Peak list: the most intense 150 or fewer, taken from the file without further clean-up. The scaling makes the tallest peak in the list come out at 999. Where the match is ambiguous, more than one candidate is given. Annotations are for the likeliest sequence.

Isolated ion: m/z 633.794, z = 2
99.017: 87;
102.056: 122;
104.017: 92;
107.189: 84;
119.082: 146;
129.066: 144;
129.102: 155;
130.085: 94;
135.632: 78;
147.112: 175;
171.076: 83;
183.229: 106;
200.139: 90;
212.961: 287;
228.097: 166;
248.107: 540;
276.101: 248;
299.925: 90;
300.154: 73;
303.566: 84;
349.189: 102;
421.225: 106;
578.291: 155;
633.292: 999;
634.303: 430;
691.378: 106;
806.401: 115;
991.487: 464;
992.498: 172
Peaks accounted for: 147.112 = y1 +K, 349.189 = y3 +MA, 578.291 = y6 +GTA, 691.378 = y7 +I, 806.401 = y8 +D, 991.487 = y11 +GGA, 276.101 = b2 +TC[+71.0371], 129.102 = y1-H2O, 130.085 = y1-NH3, 200.139 = y2-H2O, 248.107 = a2, 129.066 = internal-GA, 300.154 = internal-ADI, 992.498 = y11 M+1
Peptide candidates:
1. TC[+71.0371]GGADIGTAMAK, very strong, 99%
Formula: C50H87N15O19S2; Monoisotopic mass: 1265.5744 Da; Share of listed intensity explained: 47%; Bond coverage: 6 of 12; Taxon: Bos taurus; Order taken from the database: T1-C2, G3-A5, G8-A10, M11-A12

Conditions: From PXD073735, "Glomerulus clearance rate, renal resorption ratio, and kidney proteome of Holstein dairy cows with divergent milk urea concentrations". Sample species: Bos taurus. Conditions of this sample: strain: German Holstein; material: kidney cortex and medulla; medium: total mixed ration, 15% crude protein. Enzymatic digestion was performed using trypsin. The mass spectrometer used for acquisition was Q Exactive HF.